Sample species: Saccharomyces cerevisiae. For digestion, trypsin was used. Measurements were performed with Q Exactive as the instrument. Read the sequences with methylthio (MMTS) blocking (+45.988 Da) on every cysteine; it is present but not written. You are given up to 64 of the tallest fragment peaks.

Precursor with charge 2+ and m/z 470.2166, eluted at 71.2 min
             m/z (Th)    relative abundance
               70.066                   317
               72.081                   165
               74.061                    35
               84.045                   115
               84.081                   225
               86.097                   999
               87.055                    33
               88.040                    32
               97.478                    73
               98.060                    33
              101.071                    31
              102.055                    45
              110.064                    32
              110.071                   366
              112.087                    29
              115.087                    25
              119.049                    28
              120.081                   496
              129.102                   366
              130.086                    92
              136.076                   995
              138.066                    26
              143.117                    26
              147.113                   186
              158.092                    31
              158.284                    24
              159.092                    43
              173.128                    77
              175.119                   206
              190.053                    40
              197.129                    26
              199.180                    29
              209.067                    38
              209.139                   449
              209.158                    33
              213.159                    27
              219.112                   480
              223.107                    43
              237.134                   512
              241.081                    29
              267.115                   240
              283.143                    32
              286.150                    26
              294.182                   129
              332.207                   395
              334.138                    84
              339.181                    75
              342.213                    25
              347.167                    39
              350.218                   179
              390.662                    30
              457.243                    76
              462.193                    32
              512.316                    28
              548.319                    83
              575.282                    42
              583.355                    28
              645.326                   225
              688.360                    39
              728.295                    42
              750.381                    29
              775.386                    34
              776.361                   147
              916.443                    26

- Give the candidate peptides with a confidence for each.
  YMSTYFK
Confidence: 98%

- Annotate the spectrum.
  136.076: imm Y; 120.081: imm F; 129.102: y_1-H2O; 267.115: a_2; 84.081: imm K-NH3; 645.326: y_5; 147.113: y_1; 776.361: y_6; 294.182: y_2; 130.086: y_1-NH3; 457.243: y_3; 74.061: imm T